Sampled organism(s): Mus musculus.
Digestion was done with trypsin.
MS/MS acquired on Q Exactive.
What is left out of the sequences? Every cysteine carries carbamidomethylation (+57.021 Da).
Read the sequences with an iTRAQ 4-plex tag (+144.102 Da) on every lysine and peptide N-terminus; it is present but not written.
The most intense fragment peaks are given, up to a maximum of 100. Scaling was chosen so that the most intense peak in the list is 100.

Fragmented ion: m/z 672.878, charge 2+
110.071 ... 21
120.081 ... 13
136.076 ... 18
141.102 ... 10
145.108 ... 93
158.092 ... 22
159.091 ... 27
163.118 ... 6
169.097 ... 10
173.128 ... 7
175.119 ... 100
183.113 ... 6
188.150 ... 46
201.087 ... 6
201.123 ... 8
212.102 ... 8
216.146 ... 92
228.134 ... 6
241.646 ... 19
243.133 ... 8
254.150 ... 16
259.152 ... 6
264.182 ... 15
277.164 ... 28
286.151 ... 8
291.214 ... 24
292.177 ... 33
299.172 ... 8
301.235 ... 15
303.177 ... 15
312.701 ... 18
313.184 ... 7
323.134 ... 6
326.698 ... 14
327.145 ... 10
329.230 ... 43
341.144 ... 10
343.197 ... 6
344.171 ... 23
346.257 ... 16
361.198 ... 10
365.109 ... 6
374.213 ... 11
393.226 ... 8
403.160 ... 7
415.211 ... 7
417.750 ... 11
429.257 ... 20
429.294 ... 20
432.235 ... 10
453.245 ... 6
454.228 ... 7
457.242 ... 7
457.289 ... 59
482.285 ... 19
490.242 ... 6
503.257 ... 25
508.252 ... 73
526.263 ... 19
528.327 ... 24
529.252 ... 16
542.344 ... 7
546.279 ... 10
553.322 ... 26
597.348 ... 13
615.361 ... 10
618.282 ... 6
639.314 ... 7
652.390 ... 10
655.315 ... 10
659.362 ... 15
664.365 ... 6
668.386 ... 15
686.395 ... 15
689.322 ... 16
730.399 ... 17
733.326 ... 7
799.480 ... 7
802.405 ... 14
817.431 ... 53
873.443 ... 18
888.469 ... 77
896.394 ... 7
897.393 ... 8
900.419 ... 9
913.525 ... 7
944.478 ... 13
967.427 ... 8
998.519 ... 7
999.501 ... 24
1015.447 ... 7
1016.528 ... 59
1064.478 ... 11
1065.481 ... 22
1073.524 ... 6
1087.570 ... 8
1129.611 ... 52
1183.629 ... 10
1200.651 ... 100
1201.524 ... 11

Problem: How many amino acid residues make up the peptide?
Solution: 11 residues in total.

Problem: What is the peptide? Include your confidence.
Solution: ALQASALNAWR - near certain

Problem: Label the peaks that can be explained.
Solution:
* 145.108 = whole tag
* 158.092 = y1-NH3
* 159.091 = imm W
* 175.119 = y1
* 188.150 = a1
* 216.146 = b1
* 228.134 = int(LN)
* 299.172 = int(ALN)
* 301.235 = a2
* 329.230 = b2
* 343.197 = int(ASAL)
* 344.171 = y2-NH3
* 361.198 = y2
* 415.211 = y3-NH3
* 429.294 = a3
* 432.235 = y3
* 457.289 = b3
* 528.327 = b4
* 529.252 = y4-NH3
* 546.279 = y4
* 597.348 = b5-H2O
* 615.361 = b5
* 659.362 = y5
* 664.365 = precursor-NH3++
* 668.386 = b6-H2O
* 686.395 = b6
* 730.399 = y6
* 799.480 = b7
* 817.431 = y7
* 888.469 = y8
* 913.525 = b8
* 998.519 = y9-H2O
* 999.501 = y9-NH3
* 1016.528 = y9
* 1129.611 = y10